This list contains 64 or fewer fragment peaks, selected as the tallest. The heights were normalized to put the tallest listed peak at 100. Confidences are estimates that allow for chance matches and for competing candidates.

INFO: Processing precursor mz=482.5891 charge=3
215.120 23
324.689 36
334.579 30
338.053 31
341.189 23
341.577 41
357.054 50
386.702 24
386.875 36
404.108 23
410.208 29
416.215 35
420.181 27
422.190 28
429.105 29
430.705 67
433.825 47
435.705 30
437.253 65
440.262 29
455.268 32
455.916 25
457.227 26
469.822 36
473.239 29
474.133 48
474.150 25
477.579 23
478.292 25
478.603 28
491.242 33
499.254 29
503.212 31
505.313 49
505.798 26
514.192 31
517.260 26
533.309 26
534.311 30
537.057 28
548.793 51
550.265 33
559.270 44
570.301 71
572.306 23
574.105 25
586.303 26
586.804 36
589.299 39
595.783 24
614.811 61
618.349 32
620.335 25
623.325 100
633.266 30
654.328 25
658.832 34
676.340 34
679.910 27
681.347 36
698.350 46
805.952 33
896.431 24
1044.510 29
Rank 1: SLKGFSQQTQHKG
ID confidence: 0.99
Modifications: none | Monoisotopic mass: 1444.7423 Da | Intensity explained: 24% | Bonds covered: 7 of 12 | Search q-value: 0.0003 | Neutral mass: 1444.745 Da
Fragment assignments: {"y3": 341.189, "y5": 570.301, "y6": 698.350, "y8++": 457.227, "y10++": 559.270, "y11++": 623.325, "b5": 533.309, "b6": 620.335, "y8-NH3": 896.431, "y10-H2O++": 550.265, "y11-NH3++": 614.811, "a5": 505.313}

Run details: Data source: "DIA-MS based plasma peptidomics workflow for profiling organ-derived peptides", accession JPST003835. Species of origin: Mus musculus. The analysis was done without digesting the sample with a protease. Spectrometer: timsTOF HT.